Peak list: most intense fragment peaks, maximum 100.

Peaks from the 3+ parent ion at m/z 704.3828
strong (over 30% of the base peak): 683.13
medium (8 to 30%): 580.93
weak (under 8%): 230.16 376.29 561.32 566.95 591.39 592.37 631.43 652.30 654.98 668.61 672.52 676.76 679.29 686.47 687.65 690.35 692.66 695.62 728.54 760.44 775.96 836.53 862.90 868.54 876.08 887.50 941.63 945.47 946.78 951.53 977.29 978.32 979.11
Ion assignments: 376.29 = y1 | 592.37 = y3 | 951.53 = y6 | 580.93 = b6^2 | 760.44 = b9^2 | 868.54 = b11^2 | 836.53 = y5-H2O
Top candidate: (tmt)-MAEELK(tmt)PM(ox)DTDK(tmt)
P(correct): 0.99
PTMs: a TMT 6/10/11-plex tag on the N-terminus, a TMT 6/10/11-plex tag on K6, oxidation on M8 and a TMT 6/10/11-plex tag on K12
Precursor mass error: +0.3 ppm
Matched intensity: 19%
Bonds covered: 3 of 11
Taxon: Homo sapiens
Observed mass: 2110.127 Da

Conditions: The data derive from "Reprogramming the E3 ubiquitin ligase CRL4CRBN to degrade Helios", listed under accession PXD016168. Sample origin: Homo sapiens. The sample: run type: fraction series; strain: Jurkat; material: cells; health: T-cell acute lymphoblastic leukemia cell line; time: 4 hours; tmt channels: vehicle (DMSO) x3, ALV1 1 µM, ALV2 1 µM; fraction: 11. The digestion used trypsin. Which instrument and fragmentation? Orbitrap Fusion Lumos and CID. Low-resolution MS/MS; allow 0.5 m/z on fragment masses.